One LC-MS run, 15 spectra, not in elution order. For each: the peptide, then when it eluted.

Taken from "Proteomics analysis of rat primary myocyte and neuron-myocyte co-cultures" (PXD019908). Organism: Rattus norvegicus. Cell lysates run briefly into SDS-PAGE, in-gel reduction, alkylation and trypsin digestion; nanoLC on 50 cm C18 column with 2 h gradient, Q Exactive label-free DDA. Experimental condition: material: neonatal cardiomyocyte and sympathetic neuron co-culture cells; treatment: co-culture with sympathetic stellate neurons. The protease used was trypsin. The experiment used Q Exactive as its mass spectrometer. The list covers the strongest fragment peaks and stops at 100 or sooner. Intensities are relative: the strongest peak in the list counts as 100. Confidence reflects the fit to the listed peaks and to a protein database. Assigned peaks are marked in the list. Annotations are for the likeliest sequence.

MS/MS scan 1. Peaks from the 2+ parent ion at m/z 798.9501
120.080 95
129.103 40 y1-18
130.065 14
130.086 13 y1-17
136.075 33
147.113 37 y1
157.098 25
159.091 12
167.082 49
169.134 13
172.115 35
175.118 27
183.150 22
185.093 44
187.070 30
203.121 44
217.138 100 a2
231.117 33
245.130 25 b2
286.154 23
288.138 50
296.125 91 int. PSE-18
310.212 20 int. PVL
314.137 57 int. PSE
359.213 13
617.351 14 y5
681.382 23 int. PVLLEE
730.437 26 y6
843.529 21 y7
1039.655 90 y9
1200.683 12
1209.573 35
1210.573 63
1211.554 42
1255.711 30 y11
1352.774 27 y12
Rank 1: MLPSEPVLLEELVK
Certainty: 0.99
Elution time: 114.5 minutes

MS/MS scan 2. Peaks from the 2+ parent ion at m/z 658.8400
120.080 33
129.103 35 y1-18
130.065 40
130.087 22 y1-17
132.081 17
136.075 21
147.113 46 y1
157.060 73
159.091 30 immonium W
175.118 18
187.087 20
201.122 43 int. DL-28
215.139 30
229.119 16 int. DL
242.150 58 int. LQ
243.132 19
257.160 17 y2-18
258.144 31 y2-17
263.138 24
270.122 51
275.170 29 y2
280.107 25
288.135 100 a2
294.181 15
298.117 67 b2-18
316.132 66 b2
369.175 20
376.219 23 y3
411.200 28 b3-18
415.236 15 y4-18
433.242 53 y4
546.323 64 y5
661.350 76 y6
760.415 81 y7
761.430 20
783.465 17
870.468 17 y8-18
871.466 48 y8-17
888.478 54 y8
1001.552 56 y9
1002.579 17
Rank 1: EWLQVDLGTQK
Certainty: 0.90
Elution time: 83.0 minutes

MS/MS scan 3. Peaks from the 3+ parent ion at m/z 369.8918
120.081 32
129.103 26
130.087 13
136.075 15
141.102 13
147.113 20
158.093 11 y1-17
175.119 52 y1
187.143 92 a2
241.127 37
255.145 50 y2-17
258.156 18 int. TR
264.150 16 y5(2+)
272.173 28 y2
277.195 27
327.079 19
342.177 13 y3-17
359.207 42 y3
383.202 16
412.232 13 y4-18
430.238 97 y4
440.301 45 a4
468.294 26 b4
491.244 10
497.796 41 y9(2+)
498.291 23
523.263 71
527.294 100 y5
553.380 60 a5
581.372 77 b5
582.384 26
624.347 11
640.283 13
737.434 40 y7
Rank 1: ITRPLPASPR
Certainty: 0.99
Elution time: 41.3 minutes

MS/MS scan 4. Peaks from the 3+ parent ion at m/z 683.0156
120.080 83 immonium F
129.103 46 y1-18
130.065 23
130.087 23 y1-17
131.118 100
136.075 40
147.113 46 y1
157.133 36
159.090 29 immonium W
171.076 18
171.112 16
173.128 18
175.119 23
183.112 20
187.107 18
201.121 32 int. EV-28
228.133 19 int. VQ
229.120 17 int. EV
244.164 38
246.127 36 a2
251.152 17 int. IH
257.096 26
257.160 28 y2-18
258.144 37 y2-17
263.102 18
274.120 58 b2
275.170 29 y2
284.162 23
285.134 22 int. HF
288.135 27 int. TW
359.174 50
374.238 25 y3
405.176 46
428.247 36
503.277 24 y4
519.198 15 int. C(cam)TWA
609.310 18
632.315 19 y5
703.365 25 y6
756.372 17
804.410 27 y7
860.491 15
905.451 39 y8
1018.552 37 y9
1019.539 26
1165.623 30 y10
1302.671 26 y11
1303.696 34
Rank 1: LC(cam)TWAIHFLTTAEEVQK
Certainty: 0.99
Elution time: 101.3 minutes

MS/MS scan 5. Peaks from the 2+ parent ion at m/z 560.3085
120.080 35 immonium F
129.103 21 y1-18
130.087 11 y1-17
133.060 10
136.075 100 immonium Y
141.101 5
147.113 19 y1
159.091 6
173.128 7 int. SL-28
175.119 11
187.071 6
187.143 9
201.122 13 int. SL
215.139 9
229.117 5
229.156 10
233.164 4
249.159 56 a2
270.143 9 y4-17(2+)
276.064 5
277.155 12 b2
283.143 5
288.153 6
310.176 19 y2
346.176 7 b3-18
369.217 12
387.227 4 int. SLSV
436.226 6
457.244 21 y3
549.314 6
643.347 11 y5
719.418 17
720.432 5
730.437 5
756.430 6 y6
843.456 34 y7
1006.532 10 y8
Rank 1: LYSLSVFYK
Certainty: 0.99
Elution time: 89.7 minutes

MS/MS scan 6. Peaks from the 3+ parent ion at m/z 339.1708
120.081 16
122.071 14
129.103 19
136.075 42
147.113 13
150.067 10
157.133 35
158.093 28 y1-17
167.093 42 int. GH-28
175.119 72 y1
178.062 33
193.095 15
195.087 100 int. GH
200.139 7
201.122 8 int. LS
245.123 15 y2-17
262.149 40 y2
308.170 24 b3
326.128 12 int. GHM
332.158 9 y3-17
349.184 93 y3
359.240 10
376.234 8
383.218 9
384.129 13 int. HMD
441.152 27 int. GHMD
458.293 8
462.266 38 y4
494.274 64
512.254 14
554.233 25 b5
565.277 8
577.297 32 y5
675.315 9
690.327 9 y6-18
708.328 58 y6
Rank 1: LGHMDLSSR
Certainty: 0.99
Elution time: 44.0 minutes

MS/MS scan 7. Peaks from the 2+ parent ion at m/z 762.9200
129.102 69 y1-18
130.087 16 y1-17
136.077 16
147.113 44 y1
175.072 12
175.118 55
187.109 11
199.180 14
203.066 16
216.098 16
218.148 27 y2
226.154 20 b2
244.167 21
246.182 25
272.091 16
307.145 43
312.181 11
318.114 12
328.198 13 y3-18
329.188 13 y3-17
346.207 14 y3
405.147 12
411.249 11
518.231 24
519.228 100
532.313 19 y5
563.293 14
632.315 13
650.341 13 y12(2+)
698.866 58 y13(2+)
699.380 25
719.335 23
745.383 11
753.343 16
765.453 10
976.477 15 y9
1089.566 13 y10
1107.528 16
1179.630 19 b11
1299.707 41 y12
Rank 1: KPPLLNNTDSVQAK
Certainty: 0.99
Elution time: 48.5 minutes

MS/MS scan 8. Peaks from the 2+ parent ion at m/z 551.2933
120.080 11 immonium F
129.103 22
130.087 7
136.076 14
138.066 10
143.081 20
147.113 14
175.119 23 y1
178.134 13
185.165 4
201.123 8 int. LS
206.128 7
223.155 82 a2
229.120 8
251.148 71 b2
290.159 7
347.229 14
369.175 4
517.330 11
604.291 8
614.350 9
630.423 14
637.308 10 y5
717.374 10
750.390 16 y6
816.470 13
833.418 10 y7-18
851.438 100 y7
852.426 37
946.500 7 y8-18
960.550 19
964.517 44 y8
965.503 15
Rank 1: HLTLSNNFR
Certainty: 0.99
Elution time: 53.5 minutes

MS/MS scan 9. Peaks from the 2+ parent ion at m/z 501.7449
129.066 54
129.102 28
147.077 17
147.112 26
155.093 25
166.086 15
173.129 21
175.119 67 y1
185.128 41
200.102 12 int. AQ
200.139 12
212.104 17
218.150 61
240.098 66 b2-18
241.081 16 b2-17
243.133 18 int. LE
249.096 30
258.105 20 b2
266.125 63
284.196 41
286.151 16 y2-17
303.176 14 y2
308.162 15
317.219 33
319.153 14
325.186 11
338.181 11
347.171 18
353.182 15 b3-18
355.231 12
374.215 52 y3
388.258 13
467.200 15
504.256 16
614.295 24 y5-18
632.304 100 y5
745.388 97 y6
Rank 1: EQLEEAQR
Certainty: 0.99
Elution time: 28.9 minutes

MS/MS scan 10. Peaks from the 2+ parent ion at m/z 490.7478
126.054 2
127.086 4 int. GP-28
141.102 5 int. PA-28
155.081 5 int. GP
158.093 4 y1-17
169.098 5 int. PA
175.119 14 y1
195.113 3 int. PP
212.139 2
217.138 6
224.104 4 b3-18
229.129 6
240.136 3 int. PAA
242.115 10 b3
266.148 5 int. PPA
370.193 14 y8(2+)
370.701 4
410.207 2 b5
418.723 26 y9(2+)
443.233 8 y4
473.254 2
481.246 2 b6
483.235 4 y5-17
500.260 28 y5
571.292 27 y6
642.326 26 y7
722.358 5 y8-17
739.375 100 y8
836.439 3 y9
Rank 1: SGPPAAGPGNR
Certainty: 0.99
Elution time: 26.3 minutes

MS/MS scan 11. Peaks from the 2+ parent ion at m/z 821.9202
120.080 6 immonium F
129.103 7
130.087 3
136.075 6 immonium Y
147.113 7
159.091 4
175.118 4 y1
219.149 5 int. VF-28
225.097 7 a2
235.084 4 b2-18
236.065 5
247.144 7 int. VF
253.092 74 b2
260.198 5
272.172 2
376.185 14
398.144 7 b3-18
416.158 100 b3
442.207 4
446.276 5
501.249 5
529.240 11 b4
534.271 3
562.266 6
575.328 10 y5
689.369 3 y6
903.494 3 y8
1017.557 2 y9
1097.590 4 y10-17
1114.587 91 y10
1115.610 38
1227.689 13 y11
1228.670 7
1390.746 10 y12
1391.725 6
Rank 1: DHYIPNTINPVFGR
Certainty: 0.99
Elution time: 78.2 minutes

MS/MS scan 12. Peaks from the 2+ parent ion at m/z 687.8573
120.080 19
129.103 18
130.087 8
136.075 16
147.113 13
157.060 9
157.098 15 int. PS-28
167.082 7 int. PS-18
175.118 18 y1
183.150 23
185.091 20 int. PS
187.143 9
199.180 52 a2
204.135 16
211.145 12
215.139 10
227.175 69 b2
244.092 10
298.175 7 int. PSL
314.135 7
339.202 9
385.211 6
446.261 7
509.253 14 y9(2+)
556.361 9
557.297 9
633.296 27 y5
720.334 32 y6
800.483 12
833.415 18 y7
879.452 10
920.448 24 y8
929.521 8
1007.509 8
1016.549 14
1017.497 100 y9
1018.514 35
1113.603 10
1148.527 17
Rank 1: ILMPSLSPTMER
Certainty: 0.99
Elution time: 86.1 minutes

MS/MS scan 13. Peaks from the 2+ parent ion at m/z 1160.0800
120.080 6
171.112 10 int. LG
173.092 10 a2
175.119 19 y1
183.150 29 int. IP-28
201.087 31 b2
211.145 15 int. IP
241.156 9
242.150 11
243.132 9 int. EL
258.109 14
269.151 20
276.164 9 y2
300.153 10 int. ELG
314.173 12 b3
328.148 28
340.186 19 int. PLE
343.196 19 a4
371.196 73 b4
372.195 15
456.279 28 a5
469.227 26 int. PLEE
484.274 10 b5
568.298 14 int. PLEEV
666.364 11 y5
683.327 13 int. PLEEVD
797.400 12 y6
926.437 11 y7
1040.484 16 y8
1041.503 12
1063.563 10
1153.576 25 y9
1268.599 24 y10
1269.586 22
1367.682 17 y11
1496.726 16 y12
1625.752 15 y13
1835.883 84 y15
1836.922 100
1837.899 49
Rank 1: AELGIPLEEVDLNEMNYLTR
Certainty: 0.99
Elution time: 112.4 minutes

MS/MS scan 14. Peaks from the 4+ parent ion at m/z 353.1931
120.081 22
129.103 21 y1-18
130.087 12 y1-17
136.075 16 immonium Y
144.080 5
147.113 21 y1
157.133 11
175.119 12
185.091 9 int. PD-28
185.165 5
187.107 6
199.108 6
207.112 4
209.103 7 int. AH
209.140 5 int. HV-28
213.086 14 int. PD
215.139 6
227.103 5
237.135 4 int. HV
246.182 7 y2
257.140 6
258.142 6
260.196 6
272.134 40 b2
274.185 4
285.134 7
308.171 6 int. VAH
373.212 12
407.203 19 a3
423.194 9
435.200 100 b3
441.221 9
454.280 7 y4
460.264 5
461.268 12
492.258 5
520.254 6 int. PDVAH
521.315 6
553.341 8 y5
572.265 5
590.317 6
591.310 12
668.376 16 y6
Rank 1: RDYPLPDVAHVK
Certainty: 0.99
Elution time: 58.9 minutes

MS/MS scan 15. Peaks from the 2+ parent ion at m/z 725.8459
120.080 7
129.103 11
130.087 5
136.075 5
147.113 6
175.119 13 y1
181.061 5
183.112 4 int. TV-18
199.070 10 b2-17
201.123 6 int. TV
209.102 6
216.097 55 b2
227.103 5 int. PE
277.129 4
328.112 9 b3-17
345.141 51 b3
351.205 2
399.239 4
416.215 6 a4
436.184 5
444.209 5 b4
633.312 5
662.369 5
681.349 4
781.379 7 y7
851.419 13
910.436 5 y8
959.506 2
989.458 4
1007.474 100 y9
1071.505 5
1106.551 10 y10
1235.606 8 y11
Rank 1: SQEVPESSTVTMR
Certainty: 0.99
Elution time: 49.2 minutes